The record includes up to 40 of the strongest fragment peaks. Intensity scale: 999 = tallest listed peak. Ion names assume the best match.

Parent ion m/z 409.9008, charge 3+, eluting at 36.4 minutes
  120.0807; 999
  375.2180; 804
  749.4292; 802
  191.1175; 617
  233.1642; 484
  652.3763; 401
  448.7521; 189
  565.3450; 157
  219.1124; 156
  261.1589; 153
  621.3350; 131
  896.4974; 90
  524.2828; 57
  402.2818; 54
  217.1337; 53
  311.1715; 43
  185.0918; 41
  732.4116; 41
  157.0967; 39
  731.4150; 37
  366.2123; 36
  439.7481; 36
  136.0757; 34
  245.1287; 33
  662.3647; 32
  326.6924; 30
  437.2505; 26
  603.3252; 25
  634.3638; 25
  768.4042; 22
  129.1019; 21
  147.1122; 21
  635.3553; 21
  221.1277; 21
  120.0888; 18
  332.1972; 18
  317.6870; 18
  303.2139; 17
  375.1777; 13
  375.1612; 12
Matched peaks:
ion	m/z
y1	147.1122
y2	303.2139
y3	402.2818
y4	565.3450
y5	652.3763
y5++	326.6924
y6	749.4292
y6++	375.2180
y7	896.4974
y7++	448.7521
b2	219.1124
b3	332.1972
y1-H2O	129.1019
y5-H2O	634.3638
y5-NH3	635.3553
y5-H2O++	317.6870
y6-H2O	731.4150
y6-H2O++	366.2123
y7-H2O++	439.7481
a2	191.1175
PS-CO internal	157.0967
PS internal	185.0918
FP-CO internal	217.1337
FI-CO internal	233.1642
FP internal	245.1287
FI internal	261.1589
PSYVR internal	603.3252
F immonium	120.0807
Y immonium	136.0757
Best candidate: AFIFPSYVRK (99%)
Modified residues: none
Elemental formula: C61H90N14O13
Monoisotopic mass: 1226.6812 Da
Precursor error: -0.5 ppm
Share of listed intensity explained: 93%
Neutral mass: 1226.681 Da

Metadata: Precursors were fragmented using HCD; instrument: Orbitrap Fusion ETD. No biological sample was used; the peptides were synthesised.